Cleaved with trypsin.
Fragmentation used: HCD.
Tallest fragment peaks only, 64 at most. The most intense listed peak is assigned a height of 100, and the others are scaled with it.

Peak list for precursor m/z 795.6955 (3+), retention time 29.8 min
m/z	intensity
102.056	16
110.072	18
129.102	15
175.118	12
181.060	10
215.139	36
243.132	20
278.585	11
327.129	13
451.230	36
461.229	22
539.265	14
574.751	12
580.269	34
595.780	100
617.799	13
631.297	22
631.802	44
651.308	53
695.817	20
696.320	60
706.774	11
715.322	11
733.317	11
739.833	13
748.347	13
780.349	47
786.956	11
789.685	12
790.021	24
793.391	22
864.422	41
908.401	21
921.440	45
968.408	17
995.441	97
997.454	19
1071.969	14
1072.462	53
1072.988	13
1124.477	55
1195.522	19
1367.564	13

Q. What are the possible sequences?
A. LEAHRGEAGPGDAESQEAEFER - 0.99

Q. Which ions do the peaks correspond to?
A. 175.12 [y1], 580.27 [y4], 651.31 [y5], 780.35 [y6], 908.40 [y7], 995.44 [y8], 1124.48 [y9], 1195.52 [y10], 1367.56 [y12], 1071.97 [y20++], 243.13 [b2], 451.23 [b4], 793.39 [b7], 864.42 [b8], 921.44 [b9], 461.23 [b9++], 595.78 [b12++], 631.30 [b13++], 695.82 [b14++], 215.14 [a2], 789.69 [prec-H2O+++], 790.02 [prec-NH3+++], 327.13 [internal GPGD], 102.06 [imm(E)], 110.07 [imm(H)]

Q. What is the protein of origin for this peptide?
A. Nesprin-3 (SYNE3, Q6ZMZ3), residues 671 to 692.